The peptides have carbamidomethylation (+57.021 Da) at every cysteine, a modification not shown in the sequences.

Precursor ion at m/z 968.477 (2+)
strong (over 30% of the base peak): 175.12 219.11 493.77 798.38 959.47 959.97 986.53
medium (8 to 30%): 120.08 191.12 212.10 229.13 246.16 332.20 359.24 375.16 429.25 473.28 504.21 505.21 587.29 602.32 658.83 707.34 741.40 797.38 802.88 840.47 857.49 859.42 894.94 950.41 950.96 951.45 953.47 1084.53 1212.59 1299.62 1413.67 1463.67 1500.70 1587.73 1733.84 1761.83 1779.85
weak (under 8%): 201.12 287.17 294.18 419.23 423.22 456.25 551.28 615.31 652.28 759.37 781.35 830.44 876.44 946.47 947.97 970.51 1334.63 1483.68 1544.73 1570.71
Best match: FALSSNSQDEVRENIAR 0.99
Modifications: none; Elemental formula: C80H130N26O30; Theoretical neutral mass: 1934.9446 Da; Matched intensity: 72%; Cleavages seen: 14 of 16; Protein: 3-hydroxy-3-methylglutaryl-coenzyme A reductase (HMGCR, P04035); Protein positions: 143-159; Measured neutral mass: 1934.939 Da; Order not fixed by the main ion series: S5-N6, V11-R12
Annotation:
  120.08 immonium F
  175.12 y1
  191.12 a2
  201.12 internal LS
  219.11 b2
  229.13 y2-NH3
  246.16 y2
  332.20 b3
  359.24 y3
  419.23 b4
  456.25 y4-NH3
  473.28 y4
  493.77 y8²⁺
  551.28 y9²⁺
  602.32 y5
  615.31 y10²⁺
  658.83 y11²⁺
  707.34 b7
  741.40 y6-NH3
  759.37 y13²⁺
  802.88 y14²⁺
  840.47 y7-NH3
  857.49 y7
  859.42 y15²⁺
  894.94 y16²⁺
  950.41 b9
  959.47 prec-H2O²⁺
  959.97 prec-NH3²⁺
  986.53 y8
  1084.53 y9-NH3
  1212.59 y10-NH3
  1299.62 y11-NH3
  1334.63 b12
  1413.67 y12-NH3
  1463.67 b13
  1500.70 y13-NH3
  1587.73 y14-NH3
  1733.84 a16
  1761.83 b16

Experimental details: The sample was taken from Homo sapiens. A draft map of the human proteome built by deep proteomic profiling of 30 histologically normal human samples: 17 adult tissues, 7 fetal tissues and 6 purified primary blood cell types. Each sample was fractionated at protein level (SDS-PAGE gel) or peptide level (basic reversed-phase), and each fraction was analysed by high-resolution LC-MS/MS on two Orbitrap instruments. Sample conditions: clinical group: histologically normal; time: fetal; material: testis; extract: basic reversed-phase peptide fractionation; method: basic reversed-phase fractionation, LTQ Orbitrap Elite; fraction: 17. The sample was digested using trypsin. Fragmentation | HCD.